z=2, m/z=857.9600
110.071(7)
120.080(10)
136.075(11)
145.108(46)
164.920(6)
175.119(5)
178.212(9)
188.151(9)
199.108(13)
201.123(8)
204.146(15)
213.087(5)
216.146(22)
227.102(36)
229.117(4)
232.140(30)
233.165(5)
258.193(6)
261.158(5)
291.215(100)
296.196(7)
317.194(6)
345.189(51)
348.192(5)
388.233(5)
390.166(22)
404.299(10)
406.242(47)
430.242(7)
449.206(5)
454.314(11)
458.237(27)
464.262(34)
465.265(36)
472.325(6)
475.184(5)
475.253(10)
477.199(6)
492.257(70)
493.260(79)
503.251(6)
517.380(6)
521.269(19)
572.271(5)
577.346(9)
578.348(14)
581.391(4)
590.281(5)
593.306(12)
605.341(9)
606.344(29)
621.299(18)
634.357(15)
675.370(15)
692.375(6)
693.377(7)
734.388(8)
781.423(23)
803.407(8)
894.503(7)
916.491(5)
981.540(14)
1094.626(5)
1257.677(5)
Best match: (itraq4)-SPEYLSLFIDDK(itraq4)
Confidence in the match: 99%
Elemental formula: C74[13C]6H123N15[15N]2O24
Intensity explained: 45%
Backbone bonds with an ion: 10 of 11
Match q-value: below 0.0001
Residues the ladder does not order: P2-E3
What each peak is:
110.071(7) [unknown]
120.080(10) [F immonium]
136.075(11) [Y immonium]
145.108(46) [whole tag]
164.920(6) [unknown]
175.119(5) [unknown]
178.212(9) [unknown]
188.151(9) [unknown]
199.108(13) [unknown]
201.123(8) [unknown]
204.146(15) [a1+]
213.087(5) [unknown]
216.146(22) [unknown]
227.102(36) [unknown]
229.117(4) [unknown]
232.140(30) [b1+]
233.165(5) [unknown]
258.193(6) [unknown]
261.158(5) [unknown]
291.215(100) [y1+]
296.196(7) [unknown]
317.194(6) [unknown]
345.189(51) [unknown]
348.192(5) [SLF internal]
388.233(5) [y2-H2O+]
390.166(22) [PEY internal]
404.299(10) [unknown]
406.242(47) [y2+]
430.242(7) [a3+]
449.206(5) [unknown]
454.314(11) [unknown]
458.237(27) [b3+]
464.262(34) [unknown]
465.265(36) [unknown]
472.325(6) [unknown]
475.184(5) [unknown]
475.253(10) [unknown]
477.199(6) [unknown]
492.257(70) [unknown]
493.260(79) [unknown]
503.251(6) [y3-H2O+]
517.380(6) [unknown]
521.269(19) [y3+]
572.271(5) [unknown]
577.346(9) [unknown]
578.348(14) [unknown]
581.391(4) [unknown]
590.281(5) [PEYLS internal]
593.306(12) [a4+]
605.341(9) [unknown]
606.344(29) [unknown]
621.299(18) [b4+]
634.357(15) [y4+]
675.370(15) [unknown]
692.375(6) [unknown]
693.377(7) [unknown]
734.388(8) [b5+]
781.423(23) [y5+]
803.407(8) [b6-H2O+]
894.503(7) [y6+]
916.491(5) [b7-H2O+]
981.540(14) [y7+]
1094.626(5) [y8+]
1257.677(5) [y9+]

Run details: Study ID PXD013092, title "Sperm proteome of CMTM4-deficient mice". The sample under study is from Mus musculus. Recorded for this sample: material: sperm; itraq mix: Cmtm4 knockout and wild type. The digesting enzyme was trypsin. Instrument of acquisition: Q Exactive.